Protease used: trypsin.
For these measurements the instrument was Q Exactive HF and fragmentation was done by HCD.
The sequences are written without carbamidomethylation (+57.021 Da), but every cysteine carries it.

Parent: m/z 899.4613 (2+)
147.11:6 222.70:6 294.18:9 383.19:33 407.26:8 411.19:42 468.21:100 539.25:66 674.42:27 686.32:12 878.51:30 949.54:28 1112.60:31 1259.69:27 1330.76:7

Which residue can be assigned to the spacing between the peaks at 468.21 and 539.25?
The gap amounts to 71.04; the matching residue is alanine (A) at residue mass 71.04.

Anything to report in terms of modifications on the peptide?
Yes (cyclisation to pyroglutamate on the N-terminus).

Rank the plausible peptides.
(pyro)-QEGLGAFYAGFGPILFK
How sure: 90%

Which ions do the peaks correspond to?
468.21 (b5), 539.25 (b6), 411.19 (b4), 383.19 (a4), 1112.60 (y10), 878.51 (y8), 949.54 (y9), 1259.69 (y11), 674.42 (y6), 686.32 (b7), 294.18 (y2), 407.26 (y3), 147.11 (y1)

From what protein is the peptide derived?
Mitochondrial phosphate carrier protein (BJF96_g3924, A0AA45AMB1), residues 180 to 196.

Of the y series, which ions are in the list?
y1, y2, y3, y6, y8, y9, y10 and y11.

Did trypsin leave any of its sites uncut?
No missed sites.

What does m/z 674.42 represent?
For m/z 674.42, the assignment is y6: the last 6 residues (GPILFK), charge 1+.